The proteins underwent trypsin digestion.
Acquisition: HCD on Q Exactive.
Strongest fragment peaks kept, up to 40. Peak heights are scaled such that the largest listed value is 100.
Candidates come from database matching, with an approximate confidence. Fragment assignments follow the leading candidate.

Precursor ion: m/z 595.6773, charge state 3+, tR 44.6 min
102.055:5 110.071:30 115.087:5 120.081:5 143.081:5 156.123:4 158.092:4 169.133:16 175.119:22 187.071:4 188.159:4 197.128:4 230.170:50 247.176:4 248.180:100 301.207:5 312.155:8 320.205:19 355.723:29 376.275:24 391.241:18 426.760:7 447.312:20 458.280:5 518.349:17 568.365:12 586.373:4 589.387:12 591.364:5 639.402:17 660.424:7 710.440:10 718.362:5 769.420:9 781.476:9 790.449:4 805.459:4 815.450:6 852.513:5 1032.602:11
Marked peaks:
376.275  y1 +K(+229.16)
447.312  y2 +A
518.349  y3 +A
589.387  y4 +A
660.424  y5 +A
301.207  b1 +(+229.16)-A
568.365  b4 +PVA
639.402  b5 +A
710.440  b6 +A
781.476  b7 +A
852.513  b8 +A
102.055  imm(E)
230.170  whole tag
Leading candidate: (+229.16)-APVAAAAASGEAAAAK(+229.16)
Confidence: 99%
Modifications: a TMT 6/10/11-plex tag on the N-terminus and a TMT 6/10/11-plex tag on K16
Molecular formula: C72[13C]8H135N19[15N]2O24
Monoisotopic mass: 1784.0198 Da
Precursor mass error: -5.4 ppm
Bond coverage: 11 of 15
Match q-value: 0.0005
Precursor neutral mass: 1784.010 Da
Specificity: one end was not made by the enzyme
Order not fixed by the main ion series: P2-A4, S9-E11